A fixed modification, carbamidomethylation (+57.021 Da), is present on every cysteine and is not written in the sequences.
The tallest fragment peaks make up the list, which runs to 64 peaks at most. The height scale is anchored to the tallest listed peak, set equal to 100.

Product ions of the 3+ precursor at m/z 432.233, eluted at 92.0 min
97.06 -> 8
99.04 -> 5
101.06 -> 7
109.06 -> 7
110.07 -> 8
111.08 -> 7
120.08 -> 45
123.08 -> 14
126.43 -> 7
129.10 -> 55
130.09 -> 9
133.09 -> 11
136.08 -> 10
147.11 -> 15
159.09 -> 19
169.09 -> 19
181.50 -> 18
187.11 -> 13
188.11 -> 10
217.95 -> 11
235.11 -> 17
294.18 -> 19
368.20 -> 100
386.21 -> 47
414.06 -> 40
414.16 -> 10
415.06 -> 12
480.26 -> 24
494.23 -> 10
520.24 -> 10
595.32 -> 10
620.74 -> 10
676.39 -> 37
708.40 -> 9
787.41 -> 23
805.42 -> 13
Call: unassigned
Observed mass: 1293.677 Da

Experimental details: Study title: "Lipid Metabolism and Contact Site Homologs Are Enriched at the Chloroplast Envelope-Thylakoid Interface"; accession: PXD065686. Source organism: Lathyrus oleraceus. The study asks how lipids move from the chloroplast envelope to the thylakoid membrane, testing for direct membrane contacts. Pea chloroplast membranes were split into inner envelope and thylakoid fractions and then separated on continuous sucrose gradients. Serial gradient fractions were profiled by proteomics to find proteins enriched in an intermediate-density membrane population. Pea chloroplasts were lysed, and membranes were separated on discontinuous then continuous sucrose gradients. Fractions were TCA-precipitated, gel-loaded and digested in-gel with trypsin. Peptides were run by nano-LC-MS/MS on a CSH C18 column with an Orbitrap Eclipse and searched with Mascot. Sample conditions: material: chloroplast membrane fraction; extract: sucrose gradient membrane fraction, in-gel tryptic digest. Peptides were produced with trypsin as the protease. Instrument: Orbitrap Eclipse.